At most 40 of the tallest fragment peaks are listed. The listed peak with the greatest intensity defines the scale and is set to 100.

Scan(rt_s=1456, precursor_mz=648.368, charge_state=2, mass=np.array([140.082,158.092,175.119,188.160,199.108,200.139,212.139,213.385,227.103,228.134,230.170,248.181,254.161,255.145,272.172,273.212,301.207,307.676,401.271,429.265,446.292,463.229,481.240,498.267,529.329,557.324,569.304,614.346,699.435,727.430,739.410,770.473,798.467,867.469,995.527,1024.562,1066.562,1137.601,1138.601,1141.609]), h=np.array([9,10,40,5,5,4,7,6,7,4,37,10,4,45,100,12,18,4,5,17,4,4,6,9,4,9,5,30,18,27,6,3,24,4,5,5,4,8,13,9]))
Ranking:
1) [TMT6plex]-AQQGLAPEPR (prob. 99%)
Modifications: a TMT 6/10/11-plex tag on the N-terminus
Calculated mass: 1294.7196 Da
Explained intensity: 83%
Backbone bonds with an ion: 8 of 9
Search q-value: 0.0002
Measured neutral mass: 1294.721 Da
Annotated peaks: 175.119 = y1; 272.172 = y2; 498.267 = y4; 569.304 = y5; 739.410 = y7; 867.469 = y8; 995.527 = y9; 301.207 = b1; 429.265 = b2; 557.324 = b3; 614.346 = b4; 727.430 = b5; 798.467 = b6; 1024.562 = b8; 158.092 = y1-NH3; 254.161 = y2-H2O; 255.145 = y2-NH3; 481.240 = y4-NH3; 273.212 = a1; 401.271 = a2; 529.329 = a3; 699.435 = a5; 770.473 = a6; 199.108 = int. PE-CO; 227.103 = int. PE; 230.170 = tag ion

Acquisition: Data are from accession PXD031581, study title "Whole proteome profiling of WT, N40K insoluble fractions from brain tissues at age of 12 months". The origin of the sample is Mus musculus. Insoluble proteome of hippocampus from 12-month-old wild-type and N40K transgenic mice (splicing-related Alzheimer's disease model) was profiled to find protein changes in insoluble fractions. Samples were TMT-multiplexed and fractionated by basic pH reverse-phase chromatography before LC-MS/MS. The peptides come from proteins digested with trypsin. Fragmentation: HCD; instrument: Q Exactive HF.